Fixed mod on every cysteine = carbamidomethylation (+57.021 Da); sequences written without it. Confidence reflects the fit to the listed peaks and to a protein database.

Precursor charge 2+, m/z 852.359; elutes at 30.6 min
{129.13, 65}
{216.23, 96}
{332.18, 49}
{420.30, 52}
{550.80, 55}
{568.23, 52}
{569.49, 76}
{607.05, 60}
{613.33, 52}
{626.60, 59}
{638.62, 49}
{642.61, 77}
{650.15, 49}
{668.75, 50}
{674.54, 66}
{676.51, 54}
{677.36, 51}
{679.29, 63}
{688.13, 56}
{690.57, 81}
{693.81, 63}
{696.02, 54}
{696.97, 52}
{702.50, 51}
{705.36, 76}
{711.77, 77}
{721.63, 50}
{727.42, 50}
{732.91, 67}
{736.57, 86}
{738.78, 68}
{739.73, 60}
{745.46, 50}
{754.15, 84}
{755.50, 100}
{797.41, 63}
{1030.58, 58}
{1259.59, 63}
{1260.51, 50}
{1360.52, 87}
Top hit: SQQTDDTMFDDSVSK
Est. probability: 90%
Other candidates: none
Modifications: none | Elemental formula: C68H106N18O31S | Backbone bonds with an ion: 6 of 14 | Observed mass: 1702.703 Da | Order taken from the database: S1-Q2, D5-M8, S12-K15
Ions assigned: y1-H2O = 129.13, b2 = 216.23, y4 = 420.30, y6 = 650.15, y7 = 797.41, y11 = 1259.59, y11 13C = 1260.51, y12 = 1360.52

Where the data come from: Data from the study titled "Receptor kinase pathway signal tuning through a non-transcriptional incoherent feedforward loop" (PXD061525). Sample species: Arabidopsis thaliana. Conditions of this sample: treatment: CLE45 peptide; material: seedlings; dose: 20 nM; time: 2 h treatment; extract: anti-GFP immunoprecipitate, MAKR5 gel band 60-100 kDa. Cleaved with trypsin. Acquisition was done on Orbitrap Fusion. Low-resolution MS/MS; allow 0.5 m/z on fragment masses.